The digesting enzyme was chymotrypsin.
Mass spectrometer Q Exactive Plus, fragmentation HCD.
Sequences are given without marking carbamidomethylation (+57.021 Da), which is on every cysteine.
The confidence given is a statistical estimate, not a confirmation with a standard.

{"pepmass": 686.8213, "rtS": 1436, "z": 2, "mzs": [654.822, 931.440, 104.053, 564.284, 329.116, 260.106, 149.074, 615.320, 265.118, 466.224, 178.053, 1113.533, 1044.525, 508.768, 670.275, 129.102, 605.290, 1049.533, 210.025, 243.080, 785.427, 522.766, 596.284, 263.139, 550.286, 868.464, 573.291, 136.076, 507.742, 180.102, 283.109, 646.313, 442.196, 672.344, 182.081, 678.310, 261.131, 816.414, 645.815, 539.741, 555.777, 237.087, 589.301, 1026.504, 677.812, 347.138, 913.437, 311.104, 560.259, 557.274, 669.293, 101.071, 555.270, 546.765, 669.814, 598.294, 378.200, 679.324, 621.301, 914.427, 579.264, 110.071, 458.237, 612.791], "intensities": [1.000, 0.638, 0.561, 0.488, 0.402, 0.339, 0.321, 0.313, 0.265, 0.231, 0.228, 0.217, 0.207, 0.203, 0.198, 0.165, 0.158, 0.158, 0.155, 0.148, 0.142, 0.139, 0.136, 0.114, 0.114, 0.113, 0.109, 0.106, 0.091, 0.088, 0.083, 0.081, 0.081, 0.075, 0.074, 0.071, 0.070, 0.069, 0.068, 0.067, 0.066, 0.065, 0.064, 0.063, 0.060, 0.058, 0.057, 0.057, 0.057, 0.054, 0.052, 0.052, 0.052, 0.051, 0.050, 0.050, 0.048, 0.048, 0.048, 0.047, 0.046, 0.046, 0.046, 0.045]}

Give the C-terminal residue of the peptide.
The residue is tyrosine (Y).

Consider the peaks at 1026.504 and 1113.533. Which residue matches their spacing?
The match is serine (S): gap 87.029, residue mass 87.032.

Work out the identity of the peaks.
[(182.081, "y(1)"), (329.116, "y(2)"), (442.196, "y(3)"), (1026.504, "y(9)"), (1113.533, "y(10)"), (557.274, "y(10)^2"), (621.301, "y(11)^2"), (260.106, "b(2)"), (347.138, "b(3)"), (560.259, "b(5)"), (816.414, "b(8)"), (931.440, "b(9)"), (466.224, "b(9)^2"), (1044.525, "b(10)"), (522.766, "b(10)^2"), (596.284, "b(11)^2"), (265.118, "y(2)-CH4SO"), (311.104, "y(2)-H2O"), (378.200, "y(3)-CH4SO"), (1049.533, "y(10)-CH4SO"), (589.301, "y(11)-CH4SO^2"), (612.791, "y(11)-NH3^2"), (243.080, "b(2)-NH3"), (913.437, "b(9)-H2O"), (654.822, "precursor-CH4SO^2"), (677.812, "precursor-H2O^2"), (678.310, "precursor-NH3^2"), (101.071, "Imm-Q"), (104.053, "Imm-M"), (136.076, "Imm-Y")]

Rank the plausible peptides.
* MQSGRKGADIM(ox)Y (firm)

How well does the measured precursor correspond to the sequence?
From the calculated m/z, 686.8210, an error of +0.4 ppm follows.

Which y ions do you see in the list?
y1, y2, y3, y9, y10 and y11.

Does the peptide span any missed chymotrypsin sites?
No site was missed.